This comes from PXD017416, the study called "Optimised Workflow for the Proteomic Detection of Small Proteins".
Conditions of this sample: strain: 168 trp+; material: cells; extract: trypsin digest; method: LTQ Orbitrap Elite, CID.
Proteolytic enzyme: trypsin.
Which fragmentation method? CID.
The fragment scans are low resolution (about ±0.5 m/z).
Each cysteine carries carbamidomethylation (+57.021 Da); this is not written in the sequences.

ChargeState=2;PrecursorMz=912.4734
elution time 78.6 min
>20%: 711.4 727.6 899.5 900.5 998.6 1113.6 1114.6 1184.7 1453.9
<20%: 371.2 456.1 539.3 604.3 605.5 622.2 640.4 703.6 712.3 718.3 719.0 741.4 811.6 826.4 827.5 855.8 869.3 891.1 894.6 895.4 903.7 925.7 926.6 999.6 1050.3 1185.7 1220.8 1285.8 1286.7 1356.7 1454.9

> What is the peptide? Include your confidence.
IAADPATADVPVVQEAEK
Conf.: near certain

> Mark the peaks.
899.5 = y8 | 727.6 = y14²⁺ | 1113.6 = y10 | 900.5 = y8+i | 1453.9 = y14 | 1184.7 = y11 | 1114.6 = y10+i | 998.6 = y9 | 711.4 = b8 | 925.7 = b10 | 1285.8 = y12 | 1454.9 = y14+i | 1185.7 = y11+i | 826.4 = b9 | 999.6 = y9+i | 1286.7 = y12+i | 640.4 = b7 | 903.7 = prec-H2O²⁺ | 703.6 = y6 | 604.3 = y5 | 1220.8 = b13 | 371.2 = b4 | 926.6 = b10+i | 539.3 = b6 | 712.3 = b8+i | 1356.7 = y13 | 622.2 = b7-H2O | 811.6 = y16-H2O²⁺